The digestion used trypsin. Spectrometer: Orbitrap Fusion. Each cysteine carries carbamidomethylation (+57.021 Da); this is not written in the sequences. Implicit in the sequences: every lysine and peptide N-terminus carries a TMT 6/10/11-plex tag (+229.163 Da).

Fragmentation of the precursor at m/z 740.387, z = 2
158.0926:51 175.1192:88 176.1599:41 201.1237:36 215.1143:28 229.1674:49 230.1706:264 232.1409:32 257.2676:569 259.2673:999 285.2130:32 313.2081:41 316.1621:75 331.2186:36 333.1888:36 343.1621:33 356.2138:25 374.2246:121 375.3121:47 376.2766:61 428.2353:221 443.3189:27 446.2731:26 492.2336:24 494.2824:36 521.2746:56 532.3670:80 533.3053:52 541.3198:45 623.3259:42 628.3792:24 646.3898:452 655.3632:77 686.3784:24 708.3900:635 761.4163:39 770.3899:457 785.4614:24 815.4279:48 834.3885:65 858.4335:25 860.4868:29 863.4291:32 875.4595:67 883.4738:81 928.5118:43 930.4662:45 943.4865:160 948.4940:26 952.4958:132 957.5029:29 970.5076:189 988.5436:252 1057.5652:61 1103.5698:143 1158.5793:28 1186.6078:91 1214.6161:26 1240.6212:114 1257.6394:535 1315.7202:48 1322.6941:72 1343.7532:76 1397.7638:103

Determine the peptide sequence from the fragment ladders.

The precursor at m/z 740.387, charge 2+, has a neutral mass of 1478.759 Da.

For the y series, read from the C-terminus and start from water plus a proton (19.018):
y1 175.1192: +156.1014 = R
y2 232.1409: +57.0217 = G
y3 333.1888: +101.0479 = T
y4 446.2731: +113.0843 = L/I
y5 533.3053: +87.0322 = S
y6 646.3898: +113.0845 = L/I
y7 761.4163: +115.0265 = D
y8 875.4595: +114.0432 = N
y9 988.5436: +113.0841 = L/I
y10 1103.5698: +115.0262 = D
Step from the last y ion to MH+: 376.20 = M(+15.99) with the terminal +229.16

b ladder as read from the N-terminus, with a proton (1.007) as the base:
b2 492.2336: +491.2263 = maybe D + M(+15.99), or M + M, after taking off the terminal +229.16; order not shown
b? 834.3885: +342.1549 = an unassigned stretch

It matches M[+15.9949]DINDISITGR, which is 1478.760 Da by calculation. The ladders do not distinguish L from I.

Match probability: 0.99
Ion assignments:
158.0926 y1-17
175.1192 y1
215.1143 y2-17
230.1706 intact tag
232.1409 y2
316.1621 y3-17
333.1888 y3
428.2353 b2-64
446.2731 y4
492.2336 b2
533.3053 y5
541.3198 b3-64
628.3792 y6-18
646.3898 y6
655.3632 b4-64
708.3900 parent-64^2
761.4163 y7
770.3899 b5-64
834.3885 b5
858.4335 y8-17
875.4595 y8
883.4738 b6-64
970.5076 b7-64
988.5436 y9
1103.5698 y10